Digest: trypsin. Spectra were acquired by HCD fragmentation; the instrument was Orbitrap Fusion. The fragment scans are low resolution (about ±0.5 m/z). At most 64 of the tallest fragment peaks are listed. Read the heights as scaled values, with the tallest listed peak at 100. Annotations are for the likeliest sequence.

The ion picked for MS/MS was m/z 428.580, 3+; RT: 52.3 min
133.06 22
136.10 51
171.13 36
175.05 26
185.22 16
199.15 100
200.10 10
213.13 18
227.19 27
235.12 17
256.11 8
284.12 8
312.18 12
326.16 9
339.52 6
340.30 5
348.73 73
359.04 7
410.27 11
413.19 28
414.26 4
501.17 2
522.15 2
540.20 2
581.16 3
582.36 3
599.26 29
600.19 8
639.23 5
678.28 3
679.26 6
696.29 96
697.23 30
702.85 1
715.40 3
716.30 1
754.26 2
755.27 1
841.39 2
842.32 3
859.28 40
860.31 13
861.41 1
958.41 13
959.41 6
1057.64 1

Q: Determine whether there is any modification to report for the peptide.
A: No.

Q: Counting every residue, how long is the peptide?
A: Residues: 10.

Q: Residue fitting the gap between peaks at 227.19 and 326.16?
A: Measured gap 98.97 versus residue mass 99.07: a match to valine (V).

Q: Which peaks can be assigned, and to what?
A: 175.05 is y1, 312.18 is y2, 413.19 is y3, 599.26 is y4, 696.29 is y5, 348.73 is y5++, 859.28 is y6, 958.41 is y7, 227.19 is b2, 326.16 is b3, 213.13 is b4++, 581.16 is y4-H2O, 678.28 is y5-H2O, 679.26 is y5-NH3, 339.52 is y5-H2O++, 841.39 is y6-H2O, 842.32 is y6-NH3, 199.15 is a2, 136.10 is immonium Y, 414.26 is y3 isotope, 600.19 is y4 isotope, 697.23 is y5 isotope, 860.31 is y6 isotope, 959.41 is y7 isotope

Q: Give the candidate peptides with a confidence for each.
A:
1) LLVVYPWTHR: very high, 99%